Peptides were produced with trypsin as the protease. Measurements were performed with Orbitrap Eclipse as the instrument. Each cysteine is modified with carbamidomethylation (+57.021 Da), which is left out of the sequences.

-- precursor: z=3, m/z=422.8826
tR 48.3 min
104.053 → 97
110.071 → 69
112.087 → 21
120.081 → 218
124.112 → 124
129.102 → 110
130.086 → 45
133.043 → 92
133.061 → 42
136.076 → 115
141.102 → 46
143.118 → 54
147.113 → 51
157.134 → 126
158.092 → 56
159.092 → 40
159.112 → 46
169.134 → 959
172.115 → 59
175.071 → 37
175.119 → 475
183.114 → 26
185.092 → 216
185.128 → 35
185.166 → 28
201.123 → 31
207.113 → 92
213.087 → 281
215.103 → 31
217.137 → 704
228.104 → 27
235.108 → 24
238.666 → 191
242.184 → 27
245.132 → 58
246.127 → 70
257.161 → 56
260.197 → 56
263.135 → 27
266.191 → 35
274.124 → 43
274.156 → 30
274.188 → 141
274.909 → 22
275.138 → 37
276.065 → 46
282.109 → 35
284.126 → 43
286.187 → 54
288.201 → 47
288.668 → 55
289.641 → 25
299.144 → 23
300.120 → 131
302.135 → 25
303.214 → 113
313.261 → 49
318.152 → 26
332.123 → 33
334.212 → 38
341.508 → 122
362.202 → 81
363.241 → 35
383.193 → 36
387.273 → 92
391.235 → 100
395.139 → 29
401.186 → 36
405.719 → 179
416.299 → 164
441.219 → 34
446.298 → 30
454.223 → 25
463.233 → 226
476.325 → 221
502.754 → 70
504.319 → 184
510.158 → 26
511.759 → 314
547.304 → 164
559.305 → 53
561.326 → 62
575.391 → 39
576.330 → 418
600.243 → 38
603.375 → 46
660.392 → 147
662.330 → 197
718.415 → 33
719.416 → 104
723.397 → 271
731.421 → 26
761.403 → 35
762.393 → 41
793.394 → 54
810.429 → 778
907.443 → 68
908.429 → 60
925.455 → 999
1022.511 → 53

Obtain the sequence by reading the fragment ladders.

The precursor at m/z 422.8826, charge 3+, has a neutral mass of 1265.626 Da.

The y ions, taken from the C-terminus, build up from water plus a proton (19.018):
y1 175.119: +156.101 = R
y2 303.214: +128.095 = K
y3 416.299: +113.085 = L/I
y4 576.330: +160.031 = C(+57.02)
y5 723.397: +147.067 = F
y6 810.429: +87.032 = S
y7 925.455: +115.026 = D
y8 1022.511: +97.056 = P
Between the last y ion and the whole peptide (MH+): 244.12 = a mass that would fit F + P, or L/I + M

So far the sequence reads [244.12]PDSFCLKR, with masses in place of the unread parts. L = Leu or Ile.

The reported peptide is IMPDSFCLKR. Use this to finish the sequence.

IM accounts for the 244.12 gap (calc. 244.125).
Peptide mass: 1265.626 Da (calculated).

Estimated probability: 99%
Annotated peaks: 104.05 (imm. M) | 112.09 (imm. R-NH3) | 120.08 (imm. F) | 133.04 (imm. C(cam)) | 158.09 (y1-NH3) | 175.12 (y1) | 185.09 (int(PD-CO)) | 207.11 (int(SF-CO)) | 213.09 (int(PD)) | 217.14 (a2) | 235.11 (int(SF)) | 242.18 (int(LK)) | 245.13 (b2) | 246.13 (int(CL-CO)) | 274.12 (int(CL)) | 282.11 (int(PDS-H2O)) | 286.19 (y2-NH3) | 288.67 (y4(2+)) | 300.12 (int(PDS)) | 303.21 (y2) | 341.51 (y8(3+)) | 362.20 (y5(2+)) | 395.14 (int(SFC)) | 405.72 (y6(2+)) | 416.30 (y3) | 454.22 (y7-H2O(2+)) | 463.23 (y7(2+)) | 502.75 (y8-H2O(2+)) | 511.76 (y8(2+)) | 559.31 (y4-NH3) | 576.33 (y4) | 723.40 (y5) | 810.43 (y6) | 907.44 (y7-H2O) | 908.43 (y7-NH3) | 925.46 (y7) | 1022.51 (y8)